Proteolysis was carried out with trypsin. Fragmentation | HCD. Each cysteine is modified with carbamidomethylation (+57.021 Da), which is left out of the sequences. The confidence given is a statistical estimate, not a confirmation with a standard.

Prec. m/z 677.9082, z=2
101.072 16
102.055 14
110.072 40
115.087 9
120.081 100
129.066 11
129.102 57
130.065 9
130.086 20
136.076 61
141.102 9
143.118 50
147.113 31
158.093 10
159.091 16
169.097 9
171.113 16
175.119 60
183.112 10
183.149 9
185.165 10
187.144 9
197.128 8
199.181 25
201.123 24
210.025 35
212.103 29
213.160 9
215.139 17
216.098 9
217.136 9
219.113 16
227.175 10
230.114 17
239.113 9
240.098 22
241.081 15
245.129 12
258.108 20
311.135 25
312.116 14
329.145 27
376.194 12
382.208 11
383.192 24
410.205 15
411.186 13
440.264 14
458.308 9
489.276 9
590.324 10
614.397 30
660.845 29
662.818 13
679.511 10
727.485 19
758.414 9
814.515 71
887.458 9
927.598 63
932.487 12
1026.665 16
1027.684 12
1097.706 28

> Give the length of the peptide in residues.
Its length is 13 residues.

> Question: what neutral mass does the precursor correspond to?
The m/z less the proton mass (1.00728), all multiplied by 2, is 1353.802 Da.

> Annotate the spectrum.
ion	m/z
y1 +R	175.119
y4 +LGI	458.308
y6 +GV	614.397
y7 +L	727.485
y8 +S	814.515
y9 +I	927.598
y10 +V	1026.665
y11 +A	1097.706
b2 +QE	258.108
b3 +A	329.145
y1-NH3	158.093
b2-H2O	240.098
b2-NH3	241.081
b3-H2O	311.135
b3-NH3	312.116
b4-H2O	410.205
b4-NH3	411.186
a1	101.072
a2	230.114
imm. E	102.055

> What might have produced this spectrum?
* QEAVISLGVLGIR, confident, 99%

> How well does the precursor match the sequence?
By calculation the m/z is 677.9063, which means an error of +2.8 ppm.

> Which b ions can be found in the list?
b2 and b3.